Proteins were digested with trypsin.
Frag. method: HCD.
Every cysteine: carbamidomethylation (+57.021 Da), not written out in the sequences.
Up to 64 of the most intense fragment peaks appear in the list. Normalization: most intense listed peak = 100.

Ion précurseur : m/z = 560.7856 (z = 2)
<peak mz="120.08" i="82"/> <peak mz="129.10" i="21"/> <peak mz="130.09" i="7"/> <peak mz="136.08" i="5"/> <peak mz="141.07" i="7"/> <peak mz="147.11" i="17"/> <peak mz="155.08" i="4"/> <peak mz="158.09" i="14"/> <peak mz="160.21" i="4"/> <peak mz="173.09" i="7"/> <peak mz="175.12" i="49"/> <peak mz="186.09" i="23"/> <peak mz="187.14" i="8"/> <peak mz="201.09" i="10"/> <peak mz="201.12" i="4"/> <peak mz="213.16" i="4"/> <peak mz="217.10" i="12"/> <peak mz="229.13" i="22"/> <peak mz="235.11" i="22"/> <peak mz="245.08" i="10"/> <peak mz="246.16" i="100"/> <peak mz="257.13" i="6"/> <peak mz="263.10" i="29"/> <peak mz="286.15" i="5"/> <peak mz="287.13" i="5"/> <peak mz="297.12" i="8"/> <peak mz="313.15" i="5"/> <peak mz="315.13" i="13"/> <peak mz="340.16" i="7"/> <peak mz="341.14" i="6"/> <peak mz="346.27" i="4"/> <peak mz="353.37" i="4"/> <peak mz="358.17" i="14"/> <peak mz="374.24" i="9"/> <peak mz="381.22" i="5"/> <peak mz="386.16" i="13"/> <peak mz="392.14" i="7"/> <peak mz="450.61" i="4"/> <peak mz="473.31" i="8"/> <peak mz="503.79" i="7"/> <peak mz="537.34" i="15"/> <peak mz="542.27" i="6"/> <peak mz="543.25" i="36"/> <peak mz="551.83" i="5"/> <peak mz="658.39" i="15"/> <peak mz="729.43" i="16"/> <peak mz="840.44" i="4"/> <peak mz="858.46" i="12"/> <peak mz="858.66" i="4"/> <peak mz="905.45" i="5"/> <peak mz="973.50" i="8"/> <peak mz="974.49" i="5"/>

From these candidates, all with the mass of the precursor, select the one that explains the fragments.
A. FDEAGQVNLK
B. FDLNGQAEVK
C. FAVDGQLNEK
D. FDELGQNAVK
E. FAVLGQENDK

Select A (FDEAGQVNLK). b and y ions that find a matching peak: 9 for A, 4 for B, 2 for C, 6 for D and 2 for E.

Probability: 0.99
Fragment ions:
120.08,F immonium
129.10,y1-H2O
130.09,y1-NH3
147.11,y1
235.11,a2
257.13,int AGQ
263.10,b2
374.24,y3
386.16,int EAGQ
392.14,b3
473.31,y4
658.39,y6
729.43,y7
840.44,y8-H2O
858.46,y8
973.50,y9